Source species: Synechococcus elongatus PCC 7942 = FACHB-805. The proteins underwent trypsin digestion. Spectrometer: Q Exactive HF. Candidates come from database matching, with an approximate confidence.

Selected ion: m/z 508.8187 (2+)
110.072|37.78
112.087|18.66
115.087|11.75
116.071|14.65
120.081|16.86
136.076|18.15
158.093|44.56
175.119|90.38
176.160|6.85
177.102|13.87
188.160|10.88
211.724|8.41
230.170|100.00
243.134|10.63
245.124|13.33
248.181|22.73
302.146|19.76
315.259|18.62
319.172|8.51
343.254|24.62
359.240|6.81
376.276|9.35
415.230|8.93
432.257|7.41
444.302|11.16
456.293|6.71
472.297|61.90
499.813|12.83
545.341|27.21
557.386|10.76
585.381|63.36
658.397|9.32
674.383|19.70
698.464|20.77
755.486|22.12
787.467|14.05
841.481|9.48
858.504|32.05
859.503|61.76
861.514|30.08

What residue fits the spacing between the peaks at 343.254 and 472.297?
The gap amounts to 129.043; the matching residue is glutamate (E) at residue mass 129.043.

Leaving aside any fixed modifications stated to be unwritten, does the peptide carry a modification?
Yes, the following: a TMT 6/10/11-plex tag on the N-terminus.

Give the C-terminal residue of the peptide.
R, that is, arginine.

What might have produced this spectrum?
[TMT6plex]-LELLGSR (99%)

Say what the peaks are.
112.087 imm(R-NH3), 158.093 y1-NH3, 175.119 y1, 230.170 tag ion, 243.134 internal EL, 245.124 y2-NH3, 302.146 y3-NH3, 315.259 a1, 319.172 y3, 343.254 b1, 415.230 y4-NH3, 432.257 y4, 444.302 a2, 472.297 b2, 499.813 precursor-H2O²⁺, 545.341 y5, 557.386 a3, 585.381 b3, 674.383 y6, 698.464 b4, 755.486 b5